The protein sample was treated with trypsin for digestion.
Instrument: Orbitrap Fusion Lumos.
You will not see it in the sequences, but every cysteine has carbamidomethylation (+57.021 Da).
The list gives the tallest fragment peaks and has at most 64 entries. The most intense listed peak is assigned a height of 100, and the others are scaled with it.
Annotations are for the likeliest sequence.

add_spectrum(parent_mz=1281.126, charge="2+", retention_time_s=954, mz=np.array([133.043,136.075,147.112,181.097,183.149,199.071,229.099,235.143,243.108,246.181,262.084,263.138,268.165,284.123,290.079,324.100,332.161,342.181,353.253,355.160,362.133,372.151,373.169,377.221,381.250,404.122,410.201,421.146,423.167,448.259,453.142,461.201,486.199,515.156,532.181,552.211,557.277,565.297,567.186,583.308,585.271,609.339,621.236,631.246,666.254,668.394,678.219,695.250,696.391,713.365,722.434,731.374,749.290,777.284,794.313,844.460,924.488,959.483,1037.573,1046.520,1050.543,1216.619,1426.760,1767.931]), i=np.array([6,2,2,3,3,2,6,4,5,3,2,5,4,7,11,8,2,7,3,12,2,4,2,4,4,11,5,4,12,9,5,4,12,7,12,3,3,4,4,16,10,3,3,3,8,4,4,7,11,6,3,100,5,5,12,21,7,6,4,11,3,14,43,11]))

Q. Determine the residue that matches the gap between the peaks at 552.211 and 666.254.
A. The gap comes to 114.043. The residue that fits is asparagine (N), residue mass 114.043.

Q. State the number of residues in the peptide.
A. Peptide length = 23 residues.

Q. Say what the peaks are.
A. {"147.11": "y1 +K", "246.18": "y2 +V", "377.22": "y3 +M", "448.26": "y4 +A", "731.37": "y7 +PGE", "844.46": "y8 +I", "959.48": "y9 +D", "1046.52": "y10 +S", "1216.62": "y12 +GL", "1426.76": "y14 +PI", "1767.93": "y17 +PML", "263.14": "b2 +VY", "423.17": "b3 +C", "552.21": "b4 +E", "666.25": "b5 +N", "794.31": "b6 +Q", "713.37": "y7-H2O", "777.28": "b6-NH3", "235.14": "a2", "229.10": "internal-PM", "243.11": "internal-NQ", "262.08": "internal-CE-CO", "268.17": "internal-PIG", "284.12": "internal-PGE", "290.08": "internal-CE", "324.10": "internal-YC", "342.18": "internal-PML", "355.16": "internal-PGEA", "372.15": "internal-ENQ", "373.17": "internal-GLSD", "381.25": "internal-LPIG", "404.12": "internal-CEN", "453.14": "internal-YCE", "486.20": "internal-PGEAM", "532.18": "internal-CENQ", "567.19": "internal-YCEN", "583.31": "internal-PIGLSD", "585.27": "internal-PGEAMV", "609.34": "internal-PMLPIG", "133.04": "Imm-C(cam)", "136.08": "Imm-Y"}

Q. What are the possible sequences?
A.
* VYCENQPMLPIGLSDIPGEAMVK - high, 99%